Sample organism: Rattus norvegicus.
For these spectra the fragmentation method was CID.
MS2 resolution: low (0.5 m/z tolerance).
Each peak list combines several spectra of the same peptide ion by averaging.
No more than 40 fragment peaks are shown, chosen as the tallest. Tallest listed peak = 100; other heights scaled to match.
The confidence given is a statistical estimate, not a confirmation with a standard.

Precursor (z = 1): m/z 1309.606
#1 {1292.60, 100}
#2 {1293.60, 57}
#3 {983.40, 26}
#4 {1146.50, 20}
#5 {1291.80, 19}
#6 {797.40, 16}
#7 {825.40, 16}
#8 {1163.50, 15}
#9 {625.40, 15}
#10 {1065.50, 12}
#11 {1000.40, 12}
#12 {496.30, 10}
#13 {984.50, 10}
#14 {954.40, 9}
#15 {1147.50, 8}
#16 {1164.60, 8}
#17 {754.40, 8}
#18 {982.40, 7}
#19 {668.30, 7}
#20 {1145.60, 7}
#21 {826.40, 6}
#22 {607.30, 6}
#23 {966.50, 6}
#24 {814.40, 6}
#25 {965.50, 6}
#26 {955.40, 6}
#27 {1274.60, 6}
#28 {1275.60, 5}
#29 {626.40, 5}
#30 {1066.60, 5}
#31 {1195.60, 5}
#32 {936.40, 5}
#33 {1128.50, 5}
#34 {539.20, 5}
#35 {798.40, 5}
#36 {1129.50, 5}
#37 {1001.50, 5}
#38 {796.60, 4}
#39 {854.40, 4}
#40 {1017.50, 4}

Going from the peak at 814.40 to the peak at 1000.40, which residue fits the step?
The gap comes to 186.00. The residue that fits is tryptophan (W), residue mass 186.08.

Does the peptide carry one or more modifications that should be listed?
No, nothing to report.

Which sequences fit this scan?
NLQEAEEWYK - 99%

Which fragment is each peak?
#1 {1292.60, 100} precursor-NH3+
#2 {1293.60, 57} n/a
#3 {983.40, 26} n/a
#4 {1146.50, 20} n/a
#5 {1291.80, 19} n/a
#6 {797.40, 16} b7-NH3+
#7 {825.40, 16} y6+
#8 {1163.50, 15} b9+
#9 {625.40, 15} y4+
#10 {1065.50, 12} y8-NH3+
#11 {1000.40, 12} b8+
#12 {496.30, 10} y3+
#13 {984.50, 10} n/a
#14 {954.40, 9} y7+
#15 {1147.50, 8} n/a
#16 {1164.60, 8} b9+ M+1
#17 {754.40, 8} y5+
#18 {982.40, 7} n/a
#19 {668.30, 7} n/a
#20 {1145.60, 7} b9-H2O+
#21 {826.40, 6} y6+ M+1
#22 {607.30, 6} n/a
#23 {966.50, 6} n/a
#24 {814.40, 6} b7+
#25 {965.50, 6} n/a
#26 {955.40, 6} y7+ M+1
#27 {1274.60, 6} n/a
#28 {1275.60, 5} n/a
#29 {626.40, 5} y4+ M+1
#30 {1066.60, 5} y8-NH3+ M+1
#31 {1195.60, 5} y9+
#32 {936.40, 5} n/a
#33 {1128.50, 5} n/a
#34 {539.20, 5} n/a
#35 {798.40, 5} b7-NH3+ M+1
#36 {1129.50, 5} n/a
#37 {1001.50, 5} b8+ M+1
#38 {796.60, 4} n/a
#39 {854.40, 4} n/a
#40 {1017.50, 4} n/a

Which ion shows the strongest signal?
m/z 1292.60 = precursor-NH3+; the whole peptide after loss of ammonia.